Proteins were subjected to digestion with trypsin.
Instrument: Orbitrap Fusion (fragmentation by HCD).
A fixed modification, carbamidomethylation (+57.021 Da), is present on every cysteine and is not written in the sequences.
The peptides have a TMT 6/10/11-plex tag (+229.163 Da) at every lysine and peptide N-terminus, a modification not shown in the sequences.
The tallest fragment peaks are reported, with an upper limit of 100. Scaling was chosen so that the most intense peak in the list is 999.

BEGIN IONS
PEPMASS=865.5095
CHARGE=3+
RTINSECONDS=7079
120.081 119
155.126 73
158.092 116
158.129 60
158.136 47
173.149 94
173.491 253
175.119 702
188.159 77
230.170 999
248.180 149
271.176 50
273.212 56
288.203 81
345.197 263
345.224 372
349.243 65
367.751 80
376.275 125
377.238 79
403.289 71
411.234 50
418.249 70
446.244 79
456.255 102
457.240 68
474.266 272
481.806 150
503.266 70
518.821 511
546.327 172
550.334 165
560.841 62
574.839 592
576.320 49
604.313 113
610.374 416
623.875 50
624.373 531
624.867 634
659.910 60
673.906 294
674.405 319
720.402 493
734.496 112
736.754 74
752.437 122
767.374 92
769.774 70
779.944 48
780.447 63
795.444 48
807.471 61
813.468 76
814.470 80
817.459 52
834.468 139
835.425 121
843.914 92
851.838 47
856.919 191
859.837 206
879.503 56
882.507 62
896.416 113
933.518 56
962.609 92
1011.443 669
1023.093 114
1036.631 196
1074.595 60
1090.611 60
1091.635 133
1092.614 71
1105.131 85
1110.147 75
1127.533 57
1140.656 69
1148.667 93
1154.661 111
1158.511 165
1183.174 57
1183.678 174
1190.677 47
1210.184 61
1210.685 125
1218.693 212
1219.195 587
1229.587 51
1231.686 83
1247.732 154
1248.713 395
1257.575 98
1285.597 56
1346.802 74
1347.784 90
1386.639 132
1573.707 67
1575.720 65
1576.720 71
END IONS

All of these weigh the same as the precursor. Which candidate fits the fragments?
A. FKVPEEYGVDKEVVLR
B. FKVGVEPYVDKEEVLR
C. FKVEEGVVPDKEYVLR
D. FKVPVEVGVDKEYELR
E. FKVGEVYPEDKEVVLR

C fits best. Series b and y, matched ions: 6 for A, 6 for B, 23 for C, 6 for D and 6 for E.

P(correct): 99%
Fragment ions:
* 175.119 = y1
* 288.203 = y2
* 550.334 = y4
* 1036.631 = y6
* 518.821 = y6(2+)
* 1248.713 = y8
* 624.867 = y8(2+)
* 1347.784 = y9
* 752.437 = y11(2+)
* 377.238 = b1
* 734.496 = b2
* 367.751 = b2(2+)
* 962.609 = b4
* 481.806 = b4(2+)
* 546.327 = b5(2+)
* 1148.667 = b6
* 574.839 = b6(2+)
* 1247.732 = b7
* 624.373 = b7(2+)
* 1346.802 = b8
* 673.906 = b8(2+)
* 779.944 = b10(2+)
* 1023.093 = b12(2+)
* 158.092 = y1-NH3
* 271.176 = y2-NH3
* 1231.686 = y8-NH3
* 349.243 = a1
* 859.837 = precursor-NH3(3+)
* 120.081 = immonium F
* 230.170 = intact tag
* 674.405 = b8(2+) iso1
* 780.447 = b10(2+) iso1
Probable second peptide in the scan: DTGTYEDFVEGLR, charge 2, m/z 865.92; its peaks: y3 345.224, b2 446.244, y4 474.266, b3 503.266, b4 604.313, y6 720.402, b5 767.374, y7 835.425, b6 896.416, b7 1011.443, y9 1127.533, b8 1158.511, b9 1257.575, y11 1285.597